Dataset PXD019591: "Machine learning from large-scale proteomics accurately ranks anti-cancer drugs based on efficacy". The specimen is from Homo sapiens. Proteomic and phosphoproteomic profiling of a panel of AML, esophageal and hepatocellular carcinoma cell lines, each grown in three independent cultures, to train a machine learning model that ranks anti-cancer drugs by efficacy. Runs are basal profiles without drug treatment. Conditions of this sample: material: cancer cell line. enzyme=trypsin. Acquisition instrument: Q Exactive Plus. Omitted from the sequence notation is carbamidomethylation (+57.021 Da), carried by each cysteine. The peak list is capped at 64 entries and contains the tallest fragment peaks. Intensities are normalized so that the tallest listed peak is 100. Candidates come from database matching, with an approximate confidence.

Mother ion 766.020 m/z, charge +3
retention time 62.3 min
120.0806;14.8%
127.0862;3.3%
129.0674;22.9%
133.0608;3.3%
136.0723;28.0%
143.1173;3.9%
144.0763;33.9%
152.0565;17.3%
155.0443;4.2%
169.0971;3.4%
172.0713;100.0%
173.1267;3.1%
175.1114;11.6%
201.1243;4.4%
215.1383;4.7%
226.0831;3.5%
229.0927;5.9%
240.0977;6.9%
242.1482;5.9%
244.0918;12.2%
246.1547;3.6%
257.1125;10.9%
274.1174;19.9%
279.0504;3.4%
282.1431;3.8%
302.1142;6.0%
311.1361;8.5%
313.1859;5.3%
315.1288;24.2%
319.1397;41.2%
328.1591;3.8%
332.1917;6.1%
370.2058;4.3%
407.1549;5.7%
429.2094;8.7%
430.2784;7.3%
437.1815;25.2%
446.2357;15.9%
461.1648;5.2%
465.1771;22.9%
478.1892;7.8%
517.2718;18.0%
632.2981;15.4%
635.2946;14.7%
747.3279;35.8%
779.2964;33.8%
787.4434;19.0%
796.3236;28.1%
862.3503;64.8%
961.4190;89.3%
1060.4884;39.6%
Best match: [+43.0058]-QFYDQALQQAVVDDDANNAK
Conf.: 85%
Mods: carbamylation on the N-terminus | Molecular formula: C97H146N28O37 | Calculated monoisotopic mass: 2295.0404 Da | Matched intensity: 74% | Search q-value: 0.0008 | Protein's organism: Homo sapiens
What each peak is:
120.0806;14.8% imm F
127.0862;3.3% none
129.0674;22.9% none
133.0608;3.3% none
136.0723;28.0% none
143.1173;3.9% none
144.0763;33.9% a1
152.0565;17.3% none
155.0443;4.2% none
169.0971;3.4% none
172.0713;100.0% b1
173.1267;3.1% none
175.1114;11.6% none
201.1243;4.4% y2-NH3
215.1383;4.7% none
226.0831;3.5% none
229.0927;5.9% internal-NN
240.0977;6.9% none
242.1482;5.9% internal-LQ
244.0918;12.2% internal-DQ
246.1547;3.6% none
257.1125;10.9% none
274.1174;19.9% none
279.0504;3.4% none
282.1431;3.8% none
302.1142;6.0% b2-NH3
311.1361;8.5% internal-FY
313.1859;5.3% internal-QAL
315.1288;24.2% internal-DQA
319.1397;41.2% b2
328.1591;3.8% internal-QQA
332.1917;6.1% y3
370.2058;4.3% internal-LQQ
407.1549;5.7% internal-YDQ
429.2094;8.7% y4-NH3
430.2784;7.3% none
437.1815;25.2% none
446.2357;15.9% y4
461.1648;5.2% none
465.1771;22.9% b3-NH3
478.1892;7.8% internal-YDQA
517.2718;18.0% y5
632.2981;15.4% y6
635.2946;14.7% none
747.3279;35.8% y7
779.2964;33.8% b6-NH3
787.4434;19.0% none
796.3236;28.1% b6
862.3503;64.8% y8
961.4190;89.3% y9
1060.4884;39.6% y10